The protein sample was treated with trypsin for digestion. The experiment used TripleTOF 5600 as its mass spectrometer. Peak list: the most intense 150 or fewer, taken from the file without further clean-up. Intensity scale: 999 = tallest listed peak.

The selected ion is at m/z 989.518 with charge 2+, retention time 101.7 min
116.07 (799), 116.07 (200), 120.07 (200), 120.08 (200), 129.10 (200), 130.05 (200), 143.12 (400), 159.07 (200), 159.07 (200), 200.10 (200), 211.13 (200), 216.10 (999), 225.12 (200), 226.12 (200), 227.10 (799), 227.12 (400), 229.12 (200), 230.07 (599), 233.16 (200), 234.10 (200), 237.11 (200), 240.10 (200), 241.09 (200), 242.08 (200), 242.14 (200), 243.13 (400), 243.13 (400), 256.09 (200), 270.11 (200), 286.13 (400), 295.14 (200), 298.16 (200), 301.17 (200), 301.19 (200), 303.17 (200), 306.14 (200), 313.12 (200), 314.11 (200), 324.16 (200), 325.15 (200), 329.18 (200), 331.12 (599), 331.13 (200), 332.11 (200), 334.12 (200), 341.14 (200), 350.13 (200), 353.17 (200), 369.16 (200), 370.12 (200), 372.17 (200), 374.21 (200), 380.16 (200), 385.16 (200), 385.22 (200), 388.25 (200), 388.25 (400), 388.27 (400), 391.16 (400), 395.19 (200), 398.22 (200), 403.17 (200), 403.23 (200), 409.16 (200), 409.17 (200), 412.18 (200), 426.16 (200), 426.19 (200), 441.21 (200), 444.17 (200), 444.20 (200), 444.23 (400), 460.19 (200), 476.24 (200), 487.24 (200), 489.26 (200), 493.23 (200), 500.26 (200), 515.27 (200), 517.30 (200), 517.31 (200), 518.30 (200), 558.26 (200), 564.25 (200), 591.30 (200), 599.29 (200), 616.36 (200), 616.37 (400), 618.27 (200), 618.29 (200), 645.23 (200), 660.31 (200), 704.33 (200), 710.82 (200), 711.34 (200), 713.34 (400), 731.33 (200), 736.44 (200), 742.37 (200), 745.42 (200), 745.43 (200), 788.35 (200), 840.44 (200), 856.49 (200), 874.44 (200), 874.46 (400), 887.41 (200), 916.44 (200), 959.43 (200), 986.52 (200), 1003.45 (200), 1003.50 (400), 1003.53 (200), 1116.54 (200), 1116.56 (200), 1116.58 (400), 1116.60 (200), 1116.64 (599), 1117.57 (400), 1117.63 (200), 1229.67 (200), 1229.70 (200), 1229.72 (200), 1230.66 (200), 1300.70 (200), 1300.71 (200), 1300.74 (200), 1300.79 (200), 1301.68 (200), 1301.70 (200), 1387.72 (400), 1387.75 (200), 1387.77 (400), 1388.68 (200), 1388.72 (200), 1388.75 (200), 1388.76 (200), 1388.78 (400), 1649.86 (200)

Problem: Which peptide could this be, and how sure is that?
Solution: SAGLDFSAILEEEVEGALK
Confidence: 0.99

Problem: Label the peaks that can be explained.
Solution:
- Imm-F, 120.08
- y1-H2O, 129.10
- b2, 159.07
- b3, 216.10
- a4, 301.19
- b4, 329.18
- y4, 388.25
- b5-H2O, 426.19
- b5, 444.20
- y5-NH3, 500.26
- y5, 517.30
- y6, 616.37
- b7-H2O, 660.31
- b8-H2O, 731.33
- y7, 745.42
- y8, 874.46
- y9, 1003.50
- y10, 1116.58
- y11, 1229.67
- y11+i, 1230.66
- y12, 1300.70
- y13, 1387.72

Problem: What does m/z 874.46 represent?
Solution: m/z 874.46 represents y8, namely the last 8 residues (EEVEGALK), charge 1+.